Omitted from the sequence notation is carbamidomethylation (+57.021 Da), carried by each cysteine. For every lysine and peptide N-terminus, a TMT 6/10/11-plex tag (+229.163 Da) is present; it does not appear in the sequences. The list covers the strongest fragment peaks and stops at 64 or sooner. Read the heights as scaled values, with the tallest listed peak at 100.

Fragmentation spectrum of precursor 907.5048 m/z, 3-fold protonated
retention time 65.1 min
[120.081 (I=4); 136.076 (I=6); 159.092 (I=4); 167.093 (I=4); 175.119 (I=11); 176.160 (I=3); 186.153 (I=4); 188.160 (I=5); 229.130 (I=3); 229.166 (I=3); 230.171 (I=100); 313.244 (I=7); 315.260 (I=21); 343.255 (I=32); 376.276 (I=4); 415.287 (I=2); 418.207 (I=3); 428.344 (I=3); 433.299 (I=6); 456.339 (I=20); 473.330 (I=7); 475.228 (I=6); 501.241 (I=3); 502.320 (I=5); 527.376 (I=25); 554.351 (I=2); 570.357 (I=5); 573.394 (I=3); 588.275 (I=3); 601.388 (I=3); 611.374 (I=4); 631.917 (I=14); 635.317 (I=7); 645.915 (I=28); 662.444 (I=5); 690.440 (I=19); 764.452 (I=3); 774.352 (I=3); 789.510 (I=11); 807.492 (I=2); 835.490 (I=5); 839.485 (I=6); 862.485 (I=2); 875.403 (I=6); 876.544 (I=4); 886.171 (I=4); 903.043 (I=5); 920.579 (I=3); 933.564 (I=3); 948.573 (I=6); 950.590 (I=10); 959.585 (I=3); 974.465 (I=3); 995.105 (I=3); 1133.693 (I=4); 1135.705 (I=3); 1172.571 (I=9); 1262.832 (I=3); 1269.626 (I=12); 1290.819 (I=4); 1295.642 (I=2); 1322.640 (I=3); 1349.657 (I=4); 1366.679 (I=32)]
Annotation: imm Y (136.076); imm W (159.092); y1 (175.119); cleaved tag (230.171); a1 (315.260); b1 (343.255); y3 (418.207); a2 (428.344); b2 (456.339); y4-CH4SO (501.241); internal SGK (502.320); b3 (527.376); y5-CH4SO (588.275); internal VSGK (601.388); b8^2 (645.915); a4 (662.444); b4 (690.440); y6-CH4SO (774.352); b5 (789.510); y7-CH4SO (875.403); b6 (876.544); prec-CH4SO^3 (886.171); b7 (933.564); y8-CH4SO (974.465); y10-CH4SO (1172.571); a8 (1262.832); y11-CH4SO (1269.626); b8 (1290.819); y12-CH4SO (1366.679)
First choice: IIAYVSGKPPPTVTWSM[Oxidation]NER 0.99
Precursor error: +5.6 ppm
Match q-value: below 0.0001
Source protein: Titin (Ttn, A2ASS6)
Protein positions: 18333-18352
Precursor neutral mass: 2719.493 Da
Order not shown by the fragments: P9-M17, N18-E19

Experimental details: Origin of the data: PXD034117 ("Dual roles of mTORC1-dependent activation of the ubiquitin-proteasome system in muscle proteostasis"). Sampled organism(s): Mus musculus. Experimental condition: material: skeletal muscle. Proteins were subjected to digestion with trypsin. MS/MS acquired on Q Exactive HF.